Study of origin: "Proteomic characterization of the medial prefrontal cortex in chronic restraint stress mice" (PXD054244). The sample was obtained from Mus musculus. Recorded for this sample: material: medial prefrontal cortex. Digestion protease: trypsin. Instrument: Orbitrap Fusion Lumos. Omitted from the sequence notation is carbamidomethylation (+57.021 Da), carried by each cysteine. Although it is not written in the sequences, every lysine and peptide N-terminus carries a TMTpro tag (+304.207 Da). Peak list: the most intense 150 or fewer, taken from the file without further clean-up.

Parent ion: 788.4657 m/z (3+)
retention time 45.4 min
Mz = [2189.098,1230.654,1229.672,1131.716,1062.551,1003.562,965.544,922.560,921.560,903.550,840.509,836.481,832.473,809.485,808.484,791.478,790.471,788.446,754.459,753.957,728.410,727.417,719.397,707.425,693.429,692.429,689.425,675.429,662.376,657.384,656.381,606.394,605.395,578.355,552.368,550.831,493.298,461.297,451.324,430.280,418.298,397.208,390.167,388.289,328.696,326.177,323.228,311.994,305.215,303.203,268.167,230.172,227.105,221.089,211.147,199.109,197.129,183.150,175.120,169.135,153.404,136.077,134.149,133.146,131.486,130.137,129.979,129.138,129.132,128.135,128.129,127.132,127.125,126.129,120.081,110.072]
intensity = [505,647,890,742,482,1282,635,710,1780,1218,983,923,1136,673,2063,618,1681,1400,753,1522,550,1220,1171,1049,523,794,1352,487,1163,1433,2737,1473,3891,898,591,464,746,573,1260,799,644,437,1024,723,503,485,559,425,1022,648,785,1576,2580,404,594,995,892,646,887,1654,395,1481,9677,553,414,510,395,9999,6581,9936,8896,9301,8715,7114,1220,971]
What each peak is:
ion	m/z
y1	451.324
y3	605.395
y3(2+)	303.203
y4	692.429
y6	836.481
y7	965.544
b2	493.298
b4	707.425
b5	808.484
b6	921.560
b8	1131.716
b4-18	689.425
b5-18	790.471
b6-18	903.550
internal PVA	268.167
internal PVAE	397.208
intact tag	305.215
reporter	126.129
reporter	127.125
reporter	127.132
reporter	128.129
reporter	128.135
reporter	129.132
reporter	129.138
reporter	130.137
reporter	133.146
reporter	134.149
y3 M+1	606.394
y4 M+1	693.429
b5-18 M+1	791.478
b5 M+1	809.485
b6 M+1	922.560
Interpretation: STLTTLPLPVAEGSSPGK
Conf.: 0.99
Close rivals: n/a
Mods: only the fixed ones; Error: +6.3 ppm; Explained intensity: 70%; Bond coverage: 10 of 17; Protein's organism: Mus musculus; Observed mass: 2362.375 Da; Order taken from the database: S1-T2, L3-T4, P7-L8, P9-A11, G13-S14, P16-G17